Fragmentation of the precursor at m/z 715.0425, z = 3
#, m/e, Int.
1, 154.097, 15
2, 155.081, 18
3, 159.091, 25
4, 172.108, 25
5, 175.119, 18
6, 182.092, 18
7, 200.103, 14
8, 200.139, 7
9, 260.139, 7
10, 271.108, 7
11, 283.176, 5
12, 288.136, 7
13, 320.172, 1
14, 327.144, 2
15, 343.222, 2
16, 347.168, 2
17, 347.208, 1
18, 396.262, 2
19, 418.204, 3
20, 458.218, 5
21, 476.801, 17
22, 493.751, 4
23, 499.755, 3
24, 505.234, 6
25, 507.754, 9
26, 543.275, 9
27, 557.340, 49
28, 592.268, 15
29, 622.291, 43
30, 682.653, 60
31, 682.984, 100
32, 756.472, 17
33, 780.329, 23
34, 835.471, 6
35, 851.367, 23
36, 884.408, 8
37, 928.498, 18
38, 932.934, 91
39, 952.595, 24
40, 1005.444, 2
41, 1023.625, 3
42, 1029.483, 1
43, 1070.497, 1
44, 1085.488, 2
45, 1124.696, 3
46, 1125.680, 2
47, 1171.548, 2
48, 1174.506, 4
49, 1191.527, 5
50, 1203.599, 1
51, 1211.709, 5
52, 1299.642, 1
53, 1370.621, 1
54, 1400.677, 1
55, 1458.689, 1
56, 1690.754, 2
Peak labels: {"y1 +R": 175.119, "y3 +AT": 347.208, "y5 +PL": 557.340, "y6^2 +K": 343.222, "y7 +A": 756.472, "y9 +PV": 952.595, "y9^2": 476.801, "y10 +A": 1023.625, "y12 +ST": 1211.709, "y16^2": 835.471, "y18^2 +GE": 928.498, "b2 +WT": 288.136, "b11": 1191.527, "b14 +PVA": 1458.689, "b3-H2O": 327.144, "b11-NH3": 1174.506, "b13-NH3": 1370.621, "a2": 260.139, "PVAK internal": 396.262, "imm. W": 159.091}
Ranked matches:
* WTGETNDKSTAPVAKPLATR	near certain, 99%
Modified residues: none | Molecular formula: C93H151N27O31 | Explained intensity: 29% | Bonds covered: 10 of 19 | Observed mass: 2142.106 Da

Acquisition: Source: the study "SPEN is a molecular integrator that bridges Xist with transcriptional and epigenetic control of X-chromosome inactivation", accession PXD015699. The sample under study is from Mus musculus. Recorded for this sample: material: nuclear extract; extract: GFP-trap immunoprecipitate. Proteolysis: trypsin. Instrument and fragmentation method: Q Exactive HF-X, HCD.